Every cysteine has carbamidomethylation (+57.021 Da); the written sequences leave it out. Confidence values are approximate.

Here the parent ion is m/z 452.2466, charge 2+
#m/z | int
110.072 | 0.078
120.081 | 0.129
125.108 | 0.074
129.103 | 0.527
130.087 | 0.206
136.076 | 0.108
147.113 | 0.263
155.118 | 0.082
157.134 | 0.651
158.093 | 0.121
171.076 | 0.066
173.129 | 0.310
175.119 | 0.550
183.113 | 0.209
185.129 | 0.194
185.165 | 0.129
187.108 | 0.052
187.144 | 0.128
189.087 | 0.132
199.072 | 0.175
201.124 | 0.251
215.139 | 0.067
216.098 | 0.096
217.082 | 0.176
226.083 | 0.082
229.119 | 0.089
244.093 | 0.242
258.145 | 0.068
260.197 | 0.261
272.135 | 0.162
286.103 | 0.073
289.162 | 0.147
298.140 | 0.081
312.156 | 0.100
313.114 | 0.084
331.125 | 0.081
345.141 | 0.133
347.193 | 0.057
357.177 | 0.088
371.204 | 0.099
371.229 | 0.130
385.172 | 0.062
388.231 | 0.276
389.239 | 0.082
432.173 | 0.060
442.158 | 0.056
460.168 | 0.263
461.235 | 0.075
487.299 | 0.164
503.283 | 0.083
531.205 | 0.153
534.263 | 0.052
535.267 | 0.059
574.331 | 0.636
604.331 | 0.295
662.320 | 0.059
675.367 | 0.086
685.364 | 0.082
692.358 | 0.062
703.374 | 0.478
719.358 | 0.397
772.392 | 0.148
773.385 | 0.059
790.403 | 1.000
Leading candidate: LADTNELK
Chance of being right: 0.99
Formula: C38H66N10O15
Monoisotopic mass: 902.4709 Da
Bond coverage: 6 of 7
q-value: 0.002
Protein match: Coiled-coil domain containing 170 (Ccdc170, D3YXL0)
Taxon: Mus musculus
Peak labels: [(129.103, "y1-H2O"), (130.087, "y1-NH3"), (147.113, "y1"), (157.134, "a2"), (185.129, "b2"), (260.197, "y2"), (313.114, "int DTN-H2O"), (331.125, "int DTN"), (345.141, "int TNE"), (357.177, "int NEL"), (371.229, "y3-H2O"), (389.239, "y3"), (460.168, "int DTNE"), (503.283, "y4"), (604.331, "y5"), (719.358, "y6"), (772.392, "y7-H2O")]
Further peaks fit a co-eluting peptide: LSESVVNR/2 at m/z 452.25, with y1 175.119, b2 201.124, y2 289.162, y3 388.231, y4 487.299, y5 574.331, y6 703.374, y7 790.403

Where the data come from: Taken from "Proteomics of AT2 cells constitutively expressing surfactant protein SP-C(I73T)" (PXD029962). Source species: Mus musculus. Sample conditions: strain: C57BL/6J; material: isolated lung alveolar type 2 cells; genotype: wild type (WT/CreERT). The enzyme used for digestion was trypsin. The spectra come from Q Exactive HF, and fragmentation was by HCD.